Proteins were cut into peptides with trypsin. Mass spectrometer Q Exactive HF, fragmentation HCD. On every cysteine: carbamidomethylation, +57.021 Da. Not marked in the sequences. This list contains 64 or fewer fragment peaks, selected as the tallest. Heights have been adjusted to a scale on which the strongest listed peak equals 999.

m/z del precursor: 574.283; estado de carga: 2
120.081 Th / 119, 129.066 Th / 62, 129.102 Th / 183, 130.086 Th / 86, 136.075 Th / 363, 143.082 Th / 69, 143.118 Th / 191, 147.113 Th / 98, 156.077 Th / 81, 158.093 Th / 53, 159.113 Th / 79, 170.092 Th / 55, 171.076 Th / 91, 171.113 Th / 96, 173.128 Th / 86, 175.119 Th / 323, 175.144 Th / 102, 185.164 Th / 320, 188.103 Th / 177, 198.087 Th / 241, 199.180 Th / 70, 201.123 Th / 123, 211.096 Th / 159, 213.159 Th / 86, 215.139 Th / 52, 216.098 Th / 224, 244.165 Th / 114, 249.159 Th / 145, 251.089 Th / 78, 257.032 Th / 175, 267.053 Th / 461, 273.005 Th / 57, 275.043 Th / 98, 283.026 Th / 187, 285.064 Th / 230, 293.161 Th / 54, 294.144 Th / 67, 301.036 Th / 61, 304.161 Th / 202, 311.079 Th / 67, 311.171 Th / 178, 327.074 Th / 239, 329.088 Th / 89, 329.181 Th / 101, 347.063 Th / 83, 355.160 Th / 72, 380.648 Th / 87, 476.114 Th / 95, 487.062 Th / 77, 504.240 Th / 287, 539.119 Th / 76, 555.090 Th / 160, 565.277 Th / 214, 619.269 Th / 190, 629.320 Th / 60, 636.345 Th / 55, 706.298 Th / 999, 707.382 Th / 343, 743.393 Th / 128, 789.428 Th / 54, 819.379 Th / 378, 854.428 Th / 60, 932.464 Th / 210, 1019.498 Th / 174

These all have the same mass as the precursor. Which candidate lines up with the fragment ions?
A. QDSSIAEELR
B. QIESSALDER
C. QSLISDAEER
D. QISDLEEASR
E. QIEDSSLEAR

C

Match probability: 99%
Peak labels: 158.093 y1-NH3, 175.119 y1, 188.103 a2, 198.087 b2-H2O, 216.098 b2, 304.161 y2, 311.171 b3-H2O, 329.181 b3, 504.240 y4, 565.277 precursor-H2O²⁺, 619.269 y5, 706.298 y6, 819.379 y7, 932.464 y8, 1019.498 y9